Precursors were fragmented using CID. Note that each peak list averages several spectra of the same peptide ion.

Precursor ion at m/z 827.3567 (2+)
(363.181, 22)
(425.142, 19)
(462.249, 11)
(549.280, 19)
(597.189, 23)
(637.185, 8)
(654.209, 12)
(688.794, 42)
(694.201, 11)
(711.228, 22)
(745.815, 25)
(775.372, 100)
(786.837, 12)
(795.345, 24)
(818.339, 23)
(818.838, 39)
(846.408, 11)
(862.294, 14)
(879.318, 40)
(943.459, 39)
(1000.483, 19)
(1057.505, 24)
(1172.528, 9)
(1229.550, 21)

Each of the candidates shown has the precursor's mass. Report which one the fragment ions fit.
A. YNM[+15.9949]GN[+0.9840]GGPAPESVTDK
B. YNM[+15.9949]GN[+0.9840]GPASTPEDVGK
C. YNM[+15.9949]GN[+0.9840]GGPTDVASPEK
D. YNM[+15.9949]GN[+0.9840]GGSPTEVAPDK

(A)
The b and y ion matches total 17 for A, 9 for B, 12 for C and 11 for D.

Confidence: 99%
Assigned peaks: y3 (363.181), b3 (425.142), y4 (462.249), y5 (549.280), b5 (597.189), b6-NH3 (637.185), b6 (654.209), y14++ (688.794), b7-NH3 (694.201), b7 (711.228), y15++ (745.815), y7 (775.372), precursor-CH4SO++ (795.345), precursor-H2O++ (818.339), precursor-NH3++ (818.838), y8 (846.408), b9-NH3 (862.294), b9 (879.318), y9 (943.459), y10 (1000.483), y11 (1057.505), y12 (1172.528), y13 (1229.550)